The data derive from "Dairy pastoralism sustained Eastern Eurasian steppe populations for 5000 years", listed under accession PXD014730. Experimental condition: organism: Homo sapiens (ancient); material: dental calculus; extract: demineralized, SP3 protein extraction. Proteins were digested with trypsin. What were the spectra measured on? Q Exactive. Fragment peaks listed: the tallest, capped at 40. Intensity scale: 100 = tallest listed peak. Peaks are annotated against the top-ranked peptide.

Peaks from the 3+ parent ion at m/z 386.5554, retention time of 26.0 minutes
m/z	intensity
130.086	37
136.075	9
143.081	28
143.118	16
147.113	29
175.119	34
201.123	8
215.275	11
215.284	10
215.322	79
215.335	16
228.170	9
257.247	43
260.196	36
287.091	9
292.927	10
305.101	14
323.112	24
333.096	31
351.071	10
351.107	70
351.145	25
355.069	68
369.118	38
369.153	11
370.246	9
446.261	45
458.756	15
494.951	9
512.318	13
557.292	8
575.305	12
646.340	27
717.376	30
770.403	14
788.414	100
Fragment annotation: y8 = 788.414, y4 = 446.261, y1-NH3 = 130.086, y2 = 260.196, y7 = 717.376, y1 = 147.113, b2 = 143.081, y6 = 646.340, y9++ = 458.756, y8-H2O = 770.403, b6 = 512.318, y5 = 575.305, b4 = 370.246, internal VK = 228.170, y5-H2O = 557.292
Ranking:
#1 AAVKAAAEGELK [0.99]
Mods: none
Chemical formula: C50H88N14O17
Error: -0.7 ppm
Matched intensity: 43%
Cleavages seen: 9 of 11
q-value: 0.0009
Observed mass: 1156.644 Da
Residues the ladder does not order: G9-E10